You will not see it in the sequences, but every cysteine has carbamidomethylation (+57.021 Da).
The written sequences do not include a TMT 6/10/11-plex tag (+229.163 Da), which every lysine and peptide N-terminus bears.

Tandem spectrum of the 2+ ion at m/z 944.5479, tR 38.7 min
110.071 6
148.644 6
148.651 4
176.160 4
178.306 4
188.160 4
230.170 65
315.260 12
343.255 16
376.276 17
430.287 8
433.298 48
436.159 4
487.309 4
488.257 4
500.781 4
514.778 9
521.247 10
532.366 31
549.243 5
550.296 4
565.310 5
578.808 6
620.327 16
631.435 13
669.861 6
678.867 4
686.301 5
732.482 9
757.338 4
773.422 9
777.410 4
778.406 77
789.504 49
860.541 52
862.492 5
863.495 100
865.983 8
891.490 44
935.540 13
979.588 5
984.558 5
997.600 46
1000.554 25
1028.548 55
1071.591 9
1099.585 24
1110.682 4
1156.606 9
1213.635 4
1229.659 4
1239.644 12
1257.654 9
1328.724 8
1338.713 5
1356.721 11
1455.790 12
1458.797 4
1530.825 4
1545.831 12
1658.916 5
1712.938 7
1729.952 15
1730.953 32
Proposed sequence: LSGGD[Dehydrated]HIHAGTVVGK
Confidence in the match: good
Formula: C78[13C]8H140N22[15N]2O23; Theoretical neutral mass: 1887.0732 Da; Intensity explained: 85%; Bonds covered: 12 of 14; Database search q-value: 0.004; Protein: Ribulose bisphosphate carboxylase large chain (rbcL, O03042); Observed mass: 1887.081 Da; Order not shown by the fragments: G4-H6
Peak assignments:
110.071 6 H immonium
148.644 6 unassigned
148.651 4 unassigned
176.160 4 unassigned
178.306 4 unassigned
188.160 4 unassigned
230.170 65 cleaved tag
315.260 12 a(1)
343.255 16 b(1)
376.276 17 y(1)
430.287 8 b(2)
433.298 48 y(2)
436.159 4 unassigned
487.309 4 b(3)
488.257 4 unassigned
500.781 4 unassigned
514.778 9 b(8)++
521.247 10 unassigned
532.366 31 y(3)
549.243 5 unassigned
550.296 4 b(9)++
565.310 5 unassigned
578.808 6 b(10)++
620.327 16 b(11)-H2O++
631.435 13 y(4)
669.861 6 b(12)-H2O++
678.867 4 b(12)++
686.301 5 unassigned
732.482 9 y(5)
757.338 4 unassigned
773.422 9 y(14)++
777.410 4 unassigned
778.406 77 b(6)
789.504 49 y(6)
860.541 52 y(7)
862.492 5 unassigned
863.495 100 a(7)
865.983 8 unassigned
891.490 44 b(7)
935.540 13 parent-H2O++
979.588 5 y(8)-H2O
984.558 5 unassigned
997.600 46 y(8)
1000.554 25 a(8)
1028.548 55 b(8)
1071.591 9 a(9)
1099.585 24 b(9)
1110.682 4 y(9)
1156.606 9 b(10)
1213.635 4 unassigned
1229.659 4 a(11)
1239.644 12 b(11)-H2O
1257.654 9 b(11)
1328.724 8 a(12)
1338.713 5 b(12)-H2O
1356.721 11 b(12)
1455.790 12 b(13)
1458.797 4 y(13)
1530.825 4 unassigned
1545.831 12 y(14)
1658.916 5 unassigned
1712.938 7 unassigned
1729.952 15 unassigned
1730.953 32 unassigned

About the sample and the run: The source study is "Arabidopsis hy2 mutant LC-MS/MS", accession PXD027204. The sample material stems from Arabidopsis thaliana. Experimental condition: strain: Col-4; material: seedlings; genotype: wild type; medium: half-strength Murashige and Skoog, 1% sucrose, agar; fraction: 5. Proteins were subjected to digestion with trypsin. The measurements used Orbitrap Fusion Lumos as the mass spectrometer and HCD for fragmentation.